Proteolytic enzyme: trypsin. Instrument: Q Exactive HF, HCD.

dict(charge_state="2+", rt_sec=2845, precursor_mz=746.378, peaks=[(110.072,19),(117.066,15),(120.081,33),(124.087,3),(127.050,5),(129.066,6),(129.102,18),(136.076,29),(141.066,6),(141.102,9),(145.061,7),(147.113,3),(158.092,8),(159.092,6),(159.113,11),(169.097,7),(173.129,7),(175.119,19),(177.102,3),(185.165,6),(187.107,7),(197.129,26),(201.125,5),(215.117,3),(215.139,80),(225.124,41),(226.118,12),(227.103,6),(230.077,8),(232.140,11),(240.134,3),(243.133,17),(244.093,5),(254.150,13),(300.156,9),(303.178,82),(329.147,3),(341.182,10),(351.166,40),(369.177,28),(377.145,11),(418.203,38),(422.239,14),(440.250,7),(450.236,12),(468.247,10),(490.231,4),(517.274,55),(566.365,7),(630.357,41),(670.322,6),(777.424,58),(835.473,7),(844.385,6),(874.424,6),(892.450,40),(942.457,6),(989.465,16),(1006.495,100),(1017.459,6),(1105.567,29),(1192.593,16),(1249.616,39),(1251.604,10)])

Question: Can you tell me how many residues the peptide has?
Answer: It contains 14 residues.

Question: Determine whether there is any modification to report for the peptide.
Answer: No.

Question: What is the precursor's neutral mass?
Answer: Neutral mass: 1490.741 Da; formula: (m/z − 1.00728) × 2.

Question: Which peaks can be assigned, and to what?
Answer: y1 = 175.119, y2 = 232.140, y3 = 303.178, y4 = 418.203, y5 = 517.274, y6 = 630.357, y7 = 777.424, y8 = 892.450, y9 = 1006.495, y10 = 1105.567, y11 = 1192.593, y12 = 1249.616, b2 = 243.133, b3 = 300.156, y1-NH3 = 158.092, y2-NH3 = 215.117, y9-NH3 = 989.465, b2-H2O = 225.124, b4-H2O = 369.177, b5-H2O = 468.247, b8-H2O = 844.385, a2 = 215.139, internal GS-CO = 117.066, internal GS-H2O = 127.050, internal AG = 129.066, internal GS = 145.061, internal SV-CO = 159.113, internal SV-H2O = 169.097, internal SV = 187.107, internal ND = 230.077, internal DAG = 244.093, internal VND = 329.147, internal NDF = 377.145, internal NDFI = 490.231, F immonium = 120.081

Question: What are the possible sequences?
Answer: ELGSVNDFIVDAGR (confident)

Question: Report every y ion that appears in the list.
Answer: y1, y2, y3, y4, y5, y6, y7, y8, y9, y10, y11 and y12.

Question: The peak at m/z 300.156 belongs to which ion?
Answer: That's b3 at m/z 300.156, in other words the first 3 residues (ELG), charge 1+.